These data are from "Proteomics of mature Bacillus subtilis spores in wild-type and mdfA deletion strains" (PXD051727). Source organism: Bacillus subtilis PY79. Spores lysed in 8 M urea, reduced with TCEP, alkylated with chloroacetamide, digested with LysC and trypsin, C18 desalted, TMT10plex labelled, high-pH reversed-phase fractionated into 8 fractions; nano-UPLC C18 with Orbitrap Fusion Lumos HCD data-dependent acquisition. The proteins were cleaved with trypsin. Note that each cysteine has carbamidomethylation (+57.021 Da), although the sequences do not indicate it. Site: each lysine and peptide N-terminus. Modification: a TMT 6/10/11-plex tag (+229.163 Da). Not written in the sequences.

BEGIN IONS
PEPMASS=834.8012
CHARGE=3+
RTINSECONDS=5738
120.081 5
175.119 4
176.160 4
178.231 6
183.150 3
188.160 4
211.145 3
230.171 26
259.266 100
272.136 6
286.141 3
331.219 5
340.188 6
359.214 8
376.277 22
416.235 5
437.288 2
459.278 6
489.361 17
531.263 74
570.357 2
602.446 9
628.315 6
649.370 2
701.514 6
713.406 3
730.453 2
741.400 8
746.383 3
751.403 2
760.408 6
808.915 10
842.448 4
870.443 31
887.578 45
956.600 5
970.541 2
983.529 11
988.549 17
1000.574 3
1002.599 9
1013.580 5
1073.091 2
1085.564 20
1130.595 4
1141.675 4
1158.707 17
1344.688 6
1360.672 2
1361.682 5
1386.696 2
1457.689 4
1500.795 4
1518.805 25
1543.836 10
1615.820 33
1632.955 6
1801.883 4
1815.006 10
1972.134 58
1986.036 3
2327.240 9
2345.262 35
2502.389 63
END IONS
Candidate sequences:
#1 EGDPLEIFVDRDGEVILK 99%
Mods: only the fixed ones | Formula: C107[13C]8H186N24[15N]2O35 | Matched intensity: 62% | Cleavages seen: 15 of 17 | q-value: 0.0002 | Source protein: Stage V sporulation protein T (spoVT, P37554) | Residues: 30-47 | Species: Bacillus subtilis | Measured neutral mass: 2501.382 Da | Order not fixed by the main ion series: V9-D10, G13-E14
Marked peaks: 120.081 imm(F), 183.150 internal PL-CO, 211.145 internal PL, 230.171 whole tag, 272.136 internal DR, 286.141 internal GEV, 331.219 a1, 340.188 internal PLE, 359.214 b1, 376.277 y1, 416.235 b2, 489.361 y2, 531.263 b3, 602.446 y3, 628.315 b4, 701.514 y4, 713.406 a5, 741.400 b5, 842.448 a6, 870.443 b6, 887.578 y6, 983.529 b7, 1002.599 y7, 1130.595 b8, 1141.675 y8-NH3, 1158.707 y8, 1344.688 b10, 1500.795 b11, 1615.820 b12, 1632.955 y12, 1801.883 b14, 1972.134 y15, 2502.389 prec